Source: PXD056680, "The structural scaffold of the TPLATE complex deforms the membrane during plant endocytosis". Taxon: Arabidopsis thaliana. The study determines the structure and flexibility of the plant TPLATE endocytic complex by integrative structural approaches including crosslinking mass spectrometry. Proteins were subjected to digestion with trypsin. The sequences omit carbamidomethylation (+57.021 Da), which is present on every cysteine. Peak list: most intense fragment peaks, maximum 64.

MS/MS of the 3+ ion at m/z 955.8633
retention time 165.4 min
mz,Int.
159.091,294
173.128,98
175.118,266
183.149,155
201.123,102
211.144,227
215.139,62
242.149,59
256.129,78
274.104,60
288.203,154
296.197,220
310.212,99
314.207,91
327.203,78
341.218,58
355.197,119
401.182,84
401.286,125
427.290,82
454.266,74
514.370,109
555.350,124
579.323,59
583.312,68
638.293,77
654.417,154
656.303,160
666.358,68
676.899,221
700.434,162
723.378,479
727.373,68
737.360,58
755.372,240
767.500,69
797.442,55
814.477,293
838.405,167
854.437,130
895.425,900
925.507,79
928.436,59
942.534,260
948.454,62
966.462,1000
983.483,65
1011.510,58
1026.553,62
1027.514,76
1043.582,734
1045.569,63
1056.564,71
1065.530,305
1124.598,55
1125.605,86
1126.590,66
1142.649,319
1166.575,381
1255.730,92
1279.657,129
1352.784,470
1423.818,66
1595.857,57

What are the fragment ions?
[(175.12, "y1+"), (288.20, "y2+"), (401.29, "y3+"), (514.37, "y4+"), (700.43, "y6+"), (814.48, "y7+"), (942.53, "y8+"), (1043.58, "y9+"), (1142.65, "y10+"), (1255.73, "y11+"), (1352.78, "y12+"), (676.90, "y12++"), (1423.82, "y13+"), (1595.86, "y15+"), (201.12, "b2+"), (314.21, "b3+"), (427.29, "b4+"), (555.35, "b5+"), (654.42, "b6+"), (767.50, "b7+"), (1056.56, "b9+"), (797.44, "y7-NH3+"), (925.51, "y8-NH3+"), (1026.55, "y9-NH3+"), (296.20, "b3-H2O+"), (173.13, "a2+"), (183.15, "internal PL-CO"), (211.14, "internal PL"), (215.14, "internal TL"), (242.15, "internal LQ"), (274.10, "internal TGD"), (310.21, "internal PLV"), (341.22, "internal LQV")]

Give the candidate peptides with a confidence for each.
VTLLQVLECITGDAPLVTQNGEIIIR 99%

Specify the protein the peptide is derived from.
Serine/threonine-protein kinase RUNKEL (RUK, F4JY37), residues 996 to 1021; the same sequence is also encoded elsewhere (other genes: 1).

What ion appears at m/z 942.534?
m/z 942.534, ion y8+, the last 8 residues (QNGEIIIR), charge 1+.